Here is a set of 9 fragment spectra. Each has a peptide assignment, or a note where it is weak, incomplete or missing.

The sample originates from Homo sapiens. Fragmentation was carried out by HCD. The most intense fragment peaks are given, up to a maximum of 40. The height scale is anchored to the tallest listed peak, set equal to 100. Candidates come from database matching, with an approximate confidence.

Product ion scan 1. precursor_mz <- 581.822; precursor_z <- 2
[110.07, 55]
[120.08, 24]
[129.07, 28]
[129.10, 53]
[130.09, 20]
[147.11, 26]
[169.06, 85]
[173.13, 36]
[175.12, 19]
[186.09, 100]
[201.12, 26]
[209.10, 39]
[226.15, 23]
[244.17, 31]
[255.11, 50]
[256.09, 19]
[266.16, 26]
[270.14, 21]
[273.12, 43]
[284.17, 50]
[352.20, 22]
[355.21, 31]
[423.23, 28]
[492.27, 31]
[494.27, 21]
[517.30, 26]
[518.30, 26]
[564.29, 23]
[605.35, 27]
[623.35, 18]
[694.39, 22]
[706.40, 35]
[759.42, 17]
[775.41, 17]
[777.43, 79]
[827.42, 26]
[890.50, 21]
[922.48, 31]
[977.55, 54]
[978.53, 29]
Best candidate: GQSLATLHAHK
Confidence: near certain
Next best: nothing close
Mods: none
Molecular formula: C50H83N17O15
Calculated mass: 1161.6255 Da
Matched intensity: 69%
Backbone bonds with an ion: 9 of 10
Protein: pre-mRNA 3' end processing protein WDR33 (WDR33, Q9C0J8)
Residues: 278-288
Residues the ladder does not order: G1-Q2
What each peak is:
b2 186.09
b2-NH3 169.06
y7 777.43
immonium H 110.07
y9 977.55
y1-H2O 129.10
b3-H2O 255.11
y2 284.17
b3 273.12
int(HA) 209.10
int(SL-CO) 173.13
y6 706.40
y3 355.21
y4 492.27
int(ATLH) 423.23
y5 605.35
y1 147.11
int(SL) 201.12
y2-H2O 266.16
int(TLH) 352.20
y1-NH3 130.09
b3-NH3 256.09

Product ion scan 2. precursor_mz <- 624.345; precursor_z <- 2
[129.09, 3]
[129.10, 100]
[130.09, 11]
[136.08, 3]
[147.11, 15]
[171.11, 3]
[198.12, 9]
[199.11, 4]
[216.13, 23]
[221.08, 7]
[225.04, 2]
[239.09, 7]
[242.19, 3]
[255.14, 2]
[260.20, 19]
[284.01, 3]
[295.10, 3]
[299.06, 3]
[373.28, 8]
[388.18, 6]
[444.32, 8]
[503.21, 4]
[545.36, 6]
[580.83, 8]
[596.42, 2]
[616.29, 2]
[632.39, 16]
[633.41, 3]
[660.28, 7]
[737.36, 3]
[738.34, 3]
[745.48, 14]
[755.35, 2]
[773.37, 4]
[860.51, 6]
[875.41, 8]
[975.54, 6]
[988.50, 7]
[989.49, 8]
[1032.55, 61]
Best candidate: SKGDDLSTAILK
Confidence: near certain
Next best: nothing close
Mods: none
Molecular formula: C53H94N14O20
Calculated mass: 1246.6769 Da
Matched intensity: 84%
Backbone bonds with an ion: 11 of 11
Protein: Transitional endoplasmic reticulum ATPase (VCP, P55072)
Residues: 7-18
Residues the ladder does not order: none
What each peak is:
y1-H2O 129.10
y10 1032.55
b2 216.13
y2 260.20
y6 632.39
y1 147.11
y7 745.48
y1-NH3 130.09
b2-H2O 198.12
y3 373.28
b9 875.41
y11^2 580.83
y4 444.32
b10 988.50
y8 860.51
b4 388.18
y5 545.36
y9 975.54
b2-NH3 199.11
b5 503.21
y2-H2O 242.19
b6 616.29
b3-H2O 255.14

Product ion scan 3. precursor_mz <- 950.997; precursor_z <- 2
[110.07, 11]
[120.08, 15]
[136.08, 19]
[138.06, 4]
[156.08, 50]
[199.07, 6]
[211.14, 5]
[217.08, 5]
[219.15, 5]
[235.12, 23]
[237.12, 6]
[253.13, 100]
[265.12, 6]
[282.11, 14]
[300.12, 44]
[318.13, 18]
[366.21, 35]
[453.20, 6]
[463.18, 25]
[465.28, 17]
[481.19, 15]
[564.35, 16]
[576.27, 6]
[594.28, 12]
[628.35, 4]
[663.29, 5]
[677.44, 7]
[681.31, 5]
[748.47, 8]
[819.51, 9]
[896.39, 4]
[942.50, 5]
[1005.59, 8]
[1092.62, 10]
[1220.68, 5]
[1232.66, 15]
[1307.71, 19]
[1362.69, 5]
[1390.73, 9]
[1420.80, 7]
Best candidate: DTTYLSQSWAALVVLPH
Confidence: near certain
Next best: nothing close
Mods: none
Molecular formula: C88H133N21O26
Calculated mass: 1899.9731 Da
Matched intensity: 87%
Backbone bonds with an ion: 15 of 16
Protein: Small subunit processome component 20 homolog (UTP20, O75691)
Residues: 511-527
Residues the ladder does not order: D1-T2
What each peak is:
y2 253.13
y1 156.08
b3-H2O 300.12
y3 366.21
b4-H2O 463.18
y2-H2O 235.12
y12 1307.71
immonium Y 136.08
b3 318.13
y4 465.28
y5 564.35
b4 481.19
b5 594.28
immonium H 110.07
y10 1092.62
y8 819.51
y7 748.47
y9 1005.59
y6 677.44
y13 1420.80
int(TY-CO) 237.12
b5-H2O 576.27
a4 453.20
b2-H2O 199.07
int(TY) 265.12
int(LP) 211.14
b2 217.08
b6 681.31
y11 1220.68
b6-H2O 663.29
b8 896.39

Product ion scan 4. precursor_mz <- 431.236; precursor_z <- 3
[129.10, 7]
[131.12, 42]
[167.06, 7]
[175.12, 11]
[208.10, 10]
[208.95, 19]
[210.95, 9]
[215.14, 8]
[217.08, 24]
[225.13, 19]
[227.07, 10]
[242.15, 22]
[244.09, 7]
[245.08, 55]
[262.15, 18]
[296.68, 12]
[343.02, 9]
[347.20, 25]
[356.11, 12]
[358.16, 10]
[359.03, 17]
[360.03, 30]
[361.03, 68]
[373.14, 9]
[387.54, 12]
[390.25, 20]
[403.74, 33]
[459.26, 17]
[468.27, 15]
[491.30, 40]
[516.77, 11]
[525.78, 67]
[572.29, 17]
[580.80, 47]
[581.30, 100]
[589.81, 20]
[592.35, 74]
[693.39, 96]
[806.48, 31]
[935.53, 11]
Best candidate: LQDELTTTKRS
Confidence: near certain
Next best: nothing close
Mods: none
Molecular formula: C53H94N16O21
Calculated mass: 1290.6779 Da
Matched intensity: 75%
Backbone bonds with an ion: 9 of 10
Protein: Protein phosphatase 1 regulatory subunit 21 (PPP1R21, Q6ZMI0)
Residues: 727-737
Residues the ladder does not order: R10-S11
What each peak is:
b5-H2O 581.30
y6 693.39
y5 592.35
y9^2 525.78
int(DE) 245.08
y10-H2O^2 580.80
y4 491.30
y7^2 403.74
y7 806.48
y6^2 347.20
int(DE-CO) 217.08
b2 242.15
y3 390.25
y10^2 589.81
b2-NH3 225.13
y2 262.15
y8-H2O^2 459.26
y8^2 468.27
y5^2 296.68
y8 935.53
y9-H2O^2 516.77
int(DEL) 358.16
int(DE-H2O) 227.07
int(QDE) 373.14
int(LT) 215.14
int(QD) 244.09

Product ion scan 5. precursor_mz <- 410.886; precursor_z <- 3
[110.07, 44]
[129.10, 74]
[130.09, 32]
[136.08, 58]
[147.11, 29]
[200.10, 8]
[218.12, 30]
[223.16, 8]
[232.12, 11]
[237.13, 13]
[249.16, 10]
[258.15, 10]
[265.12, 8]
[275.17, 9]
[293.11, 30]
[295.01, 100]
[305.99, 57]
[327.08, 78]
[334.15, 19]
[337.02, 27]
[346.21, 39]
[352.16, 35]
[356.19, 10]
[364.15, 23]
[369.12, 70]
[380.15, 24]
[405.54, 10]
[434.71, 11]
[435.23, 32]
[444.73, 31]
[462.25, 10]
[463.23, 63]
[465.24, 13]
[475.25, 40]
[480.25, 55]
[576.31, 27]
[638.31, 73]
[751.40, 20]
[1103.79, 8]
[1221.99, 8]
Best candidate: KDVHIYEAQK
Confidence: near certain
Next best: nothing close
Mods: none
Molecular formula: C55H87N15O17
Calculated mass: 1229.6404 Da
Matched intensity: 61%
Backbone bonds with an ion: 7 of 9
Protein: Protein N-lysine methyltransferase METTL21A (METTL21A, Q8WXB1)
Residues: 202-211
Residues the ladder does not order: K1-V3
What each peak is:
y1-H2O 129.10
y5 638.31
b4-NH3 463.23
immonium Y 136.08
b4 480.25
immonium H 110.07
y4 475.25
y3 346.21
int(DVH) 352.16
y1-NH3 130.09
y7^2 444.73
int(YE) 293.11
y1 147.11
b5-NH3 576.31
int(YEA) 364.15
y6 751.40
int(DVHI) 465.24
int(VH) 237.13
b4-NH3^2 232.12
b7-NH3^2 434.71
b4-H2O 462.25
y2-NH3 258.15
y2 275.17
int(AQ) 200.10
int(YE-CO) 265.12

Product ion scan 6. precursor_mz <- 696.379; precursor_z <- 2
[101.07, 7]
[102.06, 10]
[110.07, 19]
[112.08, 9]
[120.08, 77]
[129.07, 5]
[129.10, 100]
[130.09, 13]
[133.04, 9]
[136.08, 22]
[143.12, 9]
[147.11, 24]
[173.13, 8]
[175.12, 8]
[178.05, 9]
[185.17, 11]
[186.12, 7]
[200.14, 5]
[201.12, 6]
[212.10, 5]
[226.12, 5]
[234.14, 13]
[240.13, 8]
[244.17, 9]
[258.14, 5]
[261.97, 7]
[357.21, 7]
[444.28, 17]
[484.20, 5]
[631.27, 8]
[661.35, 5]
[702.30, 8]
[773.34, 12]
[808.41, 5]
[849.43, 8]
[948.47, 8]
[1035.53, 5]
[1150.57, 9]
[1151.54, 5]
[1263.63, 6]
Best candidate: KLN[+0.9840]DFAEELLAK
Confidence: very likely
Next best: nothing close
Mods: deamidation on N3
Molecular formula: C63H102N14O21
Calculated mass: 1390.7344 Da
Matched intensity: 51%
Backbone bonds with an ion: 4 of 11
Residues the ladder does not order: D4-A11
What each peak is:
y1-H2O 129.10
immonium F 120.08
y1 147.11
y1-NH3 130.09
immonium E 102.06
y10 1150.57
b3 357.21
y2-NH3 201.12
y11 1263.63
y9 1035.53
y2-H2O 200.14

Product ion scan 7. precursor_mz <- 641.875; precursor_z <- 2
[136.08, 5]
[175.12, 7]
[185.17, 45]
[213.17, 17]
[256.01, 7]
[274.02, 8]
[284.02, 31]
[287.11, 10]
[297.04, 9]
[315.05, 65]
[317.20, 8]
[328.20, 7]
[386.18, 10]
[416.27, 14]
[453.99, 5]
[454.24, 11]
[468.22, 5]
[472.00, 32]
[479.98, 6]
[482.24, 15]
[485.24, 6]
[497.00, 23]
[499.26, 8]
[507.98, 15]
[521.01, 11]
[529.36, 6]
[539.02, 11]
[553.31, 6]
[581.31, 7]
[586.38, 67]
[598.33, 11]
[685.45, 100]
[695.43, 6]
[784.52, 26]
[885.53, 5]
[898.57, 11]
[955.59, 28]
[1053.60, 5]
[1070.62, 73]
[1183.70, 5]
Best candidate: VLDGNVVGIVAAR
Confidence: toss-up
Next best: nothing close
What each peak is:
b5 499.26
y12 1183.70

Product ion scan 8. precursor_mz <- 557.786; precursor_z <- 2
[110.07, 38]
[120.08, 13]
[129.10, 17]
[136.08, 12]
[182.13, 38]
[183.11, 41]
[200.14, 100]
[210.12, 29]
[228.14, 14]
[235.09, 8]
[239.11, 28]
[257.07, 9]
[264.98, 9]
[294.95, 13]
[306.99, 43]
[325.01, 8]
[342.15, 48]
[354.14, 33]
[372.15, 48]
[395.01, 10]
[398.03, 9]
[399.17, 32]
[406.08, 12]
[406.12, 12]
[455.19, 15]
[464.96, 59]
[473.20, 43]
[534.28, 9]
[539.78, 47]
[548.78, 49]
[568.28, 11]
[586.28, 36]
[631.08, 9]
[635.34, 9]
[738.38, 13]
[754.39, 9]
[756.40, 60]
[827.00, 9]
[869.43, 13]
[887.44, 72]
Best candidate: QVMGLITHTD
Confidence: near certain
Next best: nothing close
Mods: none
Molecular formula: C47H79N13O16S
Calculated mass: 1113.5488 Da
Matched intensity: 63%
Backbone bonds with an ion: 6 of 9
Protein: Pre-mRNA-splicing factor 38B (PRPF38B, Q5VTL8)
Residues: 144-153
Residues the ladder does not order: Q1-V2, G4-L5, T9-D10
What each peak is:
a2 200.14
y8 887.44
y7 756.40
precursor-H2O^2 548.78
y3 372.15
b3-NH3 342.15
y4 473.20
immonium H 110.07
y5 586.28
y3-H2O 354.14
b4-NH3 399.17
b2-H2O 210.12
int(TH) 239.11
y4-H2O 455.19
b2 228.14
y8-H2O 869.43
y7-H2O 738.38
y5-H2O 568.28
y2 235.09

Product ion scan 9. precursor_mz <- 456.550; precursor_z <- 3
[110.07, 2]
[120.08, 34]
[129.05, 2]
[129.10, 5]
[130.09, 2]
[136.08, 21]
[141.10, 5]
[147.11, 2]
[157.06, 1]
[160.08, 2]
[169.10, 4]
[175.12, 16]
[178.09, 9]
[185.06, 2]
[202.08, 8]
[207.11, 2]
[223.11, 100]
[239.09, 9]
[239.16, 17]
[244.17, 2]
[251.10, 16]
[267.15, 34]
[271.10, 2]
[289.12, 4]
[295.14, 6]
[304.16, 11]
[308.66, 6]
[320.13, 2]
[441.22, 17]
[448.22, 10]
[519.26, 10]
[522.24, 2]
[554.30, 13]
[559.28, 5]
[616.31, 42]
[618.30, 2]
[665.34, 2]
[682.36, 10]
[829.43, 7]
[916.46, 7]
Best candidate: SYSNSFQLHER
Confidence: near certain
Next best: nothing close
Mods: none
Molecular formula: C59H86N18O20
Calculated mass: 1366.6266 Da
Matched intensity: 61%
Backbone bonds with an ion: 8 of 10
Protein: Zinc finger protein 266 (ZNF266, Q14584)
Residues: 502-512
Residues the ladder does not order: S1-Y2, S3-N4
What each peak is:
a2 223.11
immonium F 120.08
immonium Y 136.08
y3 441.22
y1 175.12
b2 251.10
y4 554.30
y2 304.16
y5 682.36
int(SN) 202.08
y6 829.43
y7 916.46
y9^2 559.28
int(SNS) 289.12
int(SNS-H2O) 271.10
b3-H2O 320.13
y5-NH3 665.34
immonium H 110.07